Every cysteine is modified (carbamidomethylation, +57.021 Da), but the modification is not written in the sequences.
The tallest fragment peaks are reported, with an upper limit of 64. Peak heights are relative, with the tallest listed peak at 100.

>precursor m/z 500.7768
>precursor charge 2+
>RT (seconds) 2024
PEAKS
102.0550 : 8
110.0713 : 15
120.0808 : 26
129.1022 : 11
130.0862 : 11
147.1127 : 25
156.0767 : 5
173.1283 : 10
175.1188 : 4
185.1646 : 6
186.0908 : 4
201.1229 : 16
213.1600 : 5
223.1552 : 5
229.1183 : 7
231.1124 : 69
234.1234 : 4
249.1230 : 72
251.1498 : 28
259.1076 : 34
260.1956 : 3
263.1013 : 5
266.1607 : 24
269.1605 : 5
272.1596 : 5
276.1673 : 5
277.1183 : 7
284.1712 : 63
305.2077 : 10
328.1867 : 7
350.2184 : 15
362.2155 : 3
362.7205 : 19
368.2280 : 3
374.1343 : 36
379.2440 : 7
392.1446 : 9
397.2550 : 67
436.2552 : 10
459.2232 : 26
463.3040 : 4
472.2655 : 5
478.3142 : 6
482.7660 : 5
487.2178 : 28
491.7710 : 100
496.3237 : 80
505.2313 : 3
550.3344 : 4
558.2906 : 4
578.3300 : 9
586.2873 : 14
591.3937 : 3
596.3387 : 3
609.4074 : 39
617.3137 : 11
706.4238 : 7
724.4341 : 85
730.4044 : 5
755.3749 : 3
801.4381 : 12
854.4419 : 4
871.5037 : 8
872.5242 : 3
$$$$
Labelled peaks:
* 147.1127 = y1 +K
* 284.1712 = y2 +H
* 397.2550 = y3 +L
* 496.3237 = y4 +V
* 609.4074 = y5 +L
* 305.2077 = y5^2+
* 724.4341 = y6 +D
* 362.7205 = y6^2+
* 871.5037 = y7 +F
* 436.2552 = y7^2+
* 277.1183 = b2 +EF
* 392.1446 = b3 +D
* 505.2313 = b4 +L
* 854.4419 = b7 +VLH
* 129.1022 = y1-H2O
* 130.0862 = y1-NH3
* 266.1607 = y2-H2O
* 379.2440 = y3-H2O
* 478.3142 = y4-H2O
* 706.4238 = y6-H2O
* 259.1076 = b2-H2O
* 374.1343 = b3-H2O
* 487.2178 = b4-H2O
* 586.2873 = b5-H2O
* 102.0550 = a1
* 249.1230 = a2
* 491.7710 = precursor-H2O^2+
* 185.1646 = int. LV-CO
* 201.1229 = int. DL-CO
* 213.1600 = int. LV
* 223.1552 = int. LH-CO
* 229.1183 = int. DL
* 251.1498 = int. LH
* 263.1013 = int. FD
* 328.1867 = int. DLV
* 350.2184 = int. VLH
* 463.3040 = int. LVLH
* 110.0713 = immonium H
* 120.0808 = immonium F
Peptide call: EFDLVLHK
Probability correct: 99%
Modifications: none; Monoisotopic mass: 999.5389 Da; Cleavages seen: 7 of 7; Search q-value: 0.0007; Residues the ladder does not order: none

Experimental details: The sample: run type: standard; material: synthetic tryptic peptide pool. Instrument used: Orbitrap Fusion ETD. Fragmentation used: HCD. These are synthetic peptides, not a digest.